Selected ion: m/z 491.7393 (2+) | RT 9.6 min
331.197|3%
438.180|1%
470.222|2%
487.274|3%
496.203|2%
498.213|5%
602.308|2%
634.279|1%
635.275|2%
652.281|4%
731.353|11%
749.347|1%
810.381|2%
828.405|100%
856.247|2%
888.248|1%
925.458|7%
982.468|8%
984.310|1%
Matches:
  GPPEDGVPSK (very strong, 99%)
Modifications: none
Chemical formula: C42H67N11O16
Monoisotopic mass: 981.4767 Da
Precursor error: -12.9 ppm
Matched intensity: 87%
Bond coverage: 7 of 9
Source protein: RRM domain-containing protein (PDIGIT_LOCUS10049, A0A9W4UMH0)
Residues: 226-235
Order taken from the database: G6-V7, S9-K10
Fragment matches: 331.20 -> y3 | 602.31 -> y6 | 731.35 -> y7 | 828.41 -> y8 | 925.46 -> y9 | 496.20 -> b5 | 652.28 -> b7 | 749.35 -> b8 | 810.38 -> y8-H2O | 634.28 -> b7-H2O | 498.21 -> PEDGV internal

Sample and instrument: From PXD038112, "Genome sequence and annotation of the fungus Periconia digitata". The sample derives from Periconia digitata. Recorded for this sample: strain: Y3 (CNCM I-4278); material: mycelium. Cleavage enzyme: trypsin. Instrument for these spectra: timsTOF Pro.